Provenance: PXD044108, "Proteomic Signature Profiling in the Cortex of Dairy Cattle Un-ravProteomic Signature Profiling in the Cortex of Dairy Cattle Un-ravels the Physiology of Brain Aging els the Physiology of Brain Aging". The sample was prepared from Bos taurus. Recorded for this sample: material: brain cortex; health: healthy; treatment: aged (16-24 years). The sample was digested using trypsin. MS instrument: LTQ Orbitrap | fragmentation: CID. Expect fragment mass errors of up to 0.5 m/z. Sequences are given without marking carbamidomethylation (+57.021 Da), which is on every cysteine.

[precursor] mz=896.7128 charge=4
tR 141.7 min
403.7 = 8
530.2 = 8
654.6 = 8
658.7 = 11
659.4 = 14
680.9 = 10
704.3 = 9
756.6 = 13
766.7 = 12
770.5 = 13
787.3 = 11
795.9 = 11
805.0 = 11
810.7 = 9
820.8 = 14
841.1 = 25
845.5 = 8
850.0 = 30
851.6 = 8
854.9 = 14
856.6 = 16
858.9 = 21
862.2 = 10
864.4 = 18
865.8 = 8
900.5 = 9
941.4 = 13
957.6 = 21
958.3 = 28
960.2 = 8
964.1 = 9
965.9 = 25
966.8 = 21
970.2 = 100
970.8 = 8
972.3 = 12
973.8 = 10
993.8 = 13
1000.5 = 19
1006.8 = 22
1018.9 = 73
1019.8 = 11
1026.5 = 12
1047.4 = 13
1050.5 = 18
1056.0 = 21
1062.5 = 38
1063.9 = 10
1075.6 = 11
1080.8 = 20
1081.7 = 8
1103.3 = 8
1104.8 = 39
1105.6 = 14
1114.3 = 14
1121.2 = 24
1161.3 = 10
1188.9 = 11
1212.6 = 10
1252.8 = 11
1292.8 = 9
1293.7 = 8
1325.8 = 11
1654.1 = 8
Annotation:
ion	m/z
y25(3+)	970.2
y26(3+)	1018.9
y28(3+)	1104.8
y17(2+)	965.9
y19(2+)	1121.2
b28(3+) or y10	1080.8
b9	1000.5
y18(2+) or b27(3+)	1047.4
b21(2+)	1252.8
y22(3+)	862.2
y22(2+)	1292.8
y6	704.3
b5	530.2
Match: LGTEEFPLINQTFYPN[Deamidated]HKEMLSSTTYPVVVK (0.75)
Measured neutral mass: 3582.822 Da